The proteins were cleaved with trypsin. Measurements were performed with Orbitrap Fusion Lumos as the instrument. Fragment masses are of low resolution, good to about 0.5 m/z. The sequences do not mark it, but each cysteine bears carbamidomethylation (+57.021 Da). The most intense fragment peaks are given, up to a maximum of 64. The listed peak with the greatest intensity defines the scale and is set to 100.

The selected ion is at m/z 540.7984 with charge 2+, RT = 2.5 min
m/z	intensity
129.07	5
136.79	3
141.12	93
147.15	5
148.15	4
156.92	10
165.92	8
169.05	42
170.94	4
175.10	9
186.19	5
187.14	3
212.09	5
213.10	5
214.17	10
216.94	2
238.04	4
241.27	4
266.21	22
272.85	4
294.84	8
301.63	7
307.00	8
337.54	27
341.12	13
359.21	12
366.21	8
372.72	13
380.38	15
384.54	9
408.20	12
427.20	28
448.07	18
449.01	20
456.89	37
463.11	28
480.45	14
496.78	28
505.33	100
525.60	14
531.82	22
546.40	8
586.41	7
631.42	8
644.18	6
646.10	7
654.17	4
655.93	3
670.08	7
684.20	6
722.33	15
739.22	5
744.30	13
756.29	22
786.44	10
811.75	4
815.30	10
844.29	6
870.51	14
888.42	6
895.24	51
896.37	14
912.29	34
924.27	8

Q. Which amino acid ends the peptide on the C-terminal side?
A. It is arginine (R).

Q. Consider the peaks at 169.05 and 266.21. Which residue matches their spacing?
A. With a residue mass of 97.05, proline (P) matches the gap of 97.16.

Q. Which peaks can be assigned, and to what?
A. {"y1 +R": 175.10, "y3 +PS": 359.21, "y5 +AR": 586.41, "y7 +AS": 744.30, "y7 2+": 372.72, "y8 +A": 815.30, "y9 +P": 912.29, "y9 2+": 456.89, "y10 2+ +P": 505.33, "b2 +AP": 169.05, "b3 +P": 266.21, "b5 +AA": 408.20, "b8 +SAR": 722.33, "y3-H2O": 341.12, "b10-H2O": 888.42, "a2": 141.12, "a3": 238.04, "parent-H2O 2+": 531.82}

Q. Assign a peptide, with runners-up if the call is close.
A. APPAASARPSR
ID confidence: very high